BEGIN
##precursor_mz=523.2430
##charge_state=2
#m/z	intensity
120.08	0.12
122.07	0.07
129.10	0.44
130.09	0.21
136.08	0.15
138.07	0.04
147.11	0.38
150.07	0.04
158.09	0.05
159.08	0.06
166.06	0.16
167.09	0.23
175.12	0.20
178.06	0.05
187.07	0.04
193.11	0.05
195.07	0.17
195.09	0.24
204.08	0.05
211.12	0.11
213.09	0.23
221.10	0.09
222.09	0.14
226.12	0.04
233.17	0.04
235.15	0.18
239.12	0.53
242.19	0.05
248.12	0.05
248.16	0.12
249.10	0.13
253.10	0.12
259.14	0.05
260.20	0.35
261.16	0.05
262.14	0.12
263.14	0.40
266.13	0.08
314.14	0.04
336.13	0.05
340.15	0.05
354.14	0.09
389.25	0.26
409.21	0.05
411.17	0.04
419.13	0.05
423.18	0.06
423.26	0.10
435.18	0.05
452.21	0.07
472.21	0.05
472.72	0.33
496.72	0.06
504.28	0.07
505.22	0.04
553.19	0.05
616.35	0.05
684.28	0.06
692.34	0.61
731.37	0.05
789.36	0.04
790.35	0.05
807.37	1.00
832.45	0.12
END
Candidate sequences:
1) THDGMDLTR (very strong, 99%)
Molecular formula: C41H68N14O16S
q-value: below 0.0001
Taxon: Arabidopsis thaliana
Measured neutral mass: 1044.471 Da
Stretches of unproven order: G4-M5, L7-T8
Fragment ions:
175.12,y(1)+
389.25,y(3)+
504.28,y(4)+
692.34,y(6)+
807.37,y(7)+
472.72,y(8)++
239.12,b(2)+
354.14,b(3)+
158.09,y(1)-NH3+
259.14,y(2)-NH3+
789.36,y(7)-H2O+
790.35,y(7)-NH3+
221.10,b(2)-H2O+
336.13,b(3)-H2O+
211.12,a(2)+
419.13,int(DGMD)

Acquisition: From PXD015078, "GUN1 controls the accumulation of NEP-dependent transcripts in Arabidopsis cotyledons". This one is from Arabidopsis thaliana. Sample details: strain: Col-0; genotype: wild type; material: seedlings (cotyledons); treatment: lincomycin; time: 6 days after sowing; extract: soluble protein fraction. The enzyme used for digestion was trypsin. Acquired on Q Exactive.